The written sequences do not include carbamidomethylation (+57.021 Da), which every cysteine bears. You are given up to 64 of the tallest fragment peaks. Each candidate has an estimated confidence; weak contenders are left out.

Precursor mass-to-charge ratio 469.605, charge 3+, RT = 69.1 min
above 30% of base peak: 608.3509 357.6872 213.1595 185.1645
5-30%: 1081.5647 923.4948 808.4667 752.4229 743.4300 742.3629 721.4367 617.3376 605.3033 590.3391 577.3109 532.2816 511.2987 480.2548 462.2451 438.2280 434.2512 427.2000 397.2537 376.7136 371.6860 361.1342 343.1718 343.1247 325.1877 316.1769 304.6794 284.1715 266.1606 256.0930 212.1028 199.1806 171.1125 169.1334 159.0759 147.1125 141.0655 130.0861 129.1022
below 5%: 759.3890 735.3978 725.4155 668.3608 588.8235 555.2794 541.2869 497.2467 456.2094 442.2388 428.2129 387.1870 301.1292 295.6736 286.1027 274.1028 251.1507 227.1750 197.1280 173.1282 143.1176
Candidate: VLIGTDSIPNLHK
ID confidence: confident, 99%
Competing matches: nothing close
Mods: none; Chemical formula: C63H107N17O19; Share of listed intensity explained: 60%; Backbone bonds with an ion: 10 of 12; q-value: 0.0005; Neutral mass: 1405.793 Da; Order not shown by the fragments: V1-L2, G4-T5
Assigned peaks: y1-H2O (129.1022), y1-NH3 (130.0861), internal GT-H2O (141.0655), internal IG-CO (143.1176), y1 (147.1125), internal GT (159.0759), internal IG (171.1125), a2 (185.1645), internal LI-CO (199.1806), internal PN (212.1028), b2 (213.1595), internal LI (227.1750), internal LH (251.1507), internal GTD-H2O (256.0930), y2-H2O (266.1606), internal GTD (274.1028), y2 (284.1715), y5(2+) (304.6794), internal IPN (325.1877), internal GTDS (361.1342), internal IGTD (387.1870), y3 (397.2537), internal PNLH (462.2451), y4 (511.2987), y10-H2O(2+) (532.2816), y10(2+) (541.2869), y11-H2O(2+) (588.8235), y5 (608.3509), b7-H2O (668.3608), y6 (721.4367), y7 (808.4667), y8 (923.4948), y10 (1081.5647)

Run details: Proteins were digested with trypsin. Which instrument and fragmentation? Orbitrap Exploris 480 and HCD.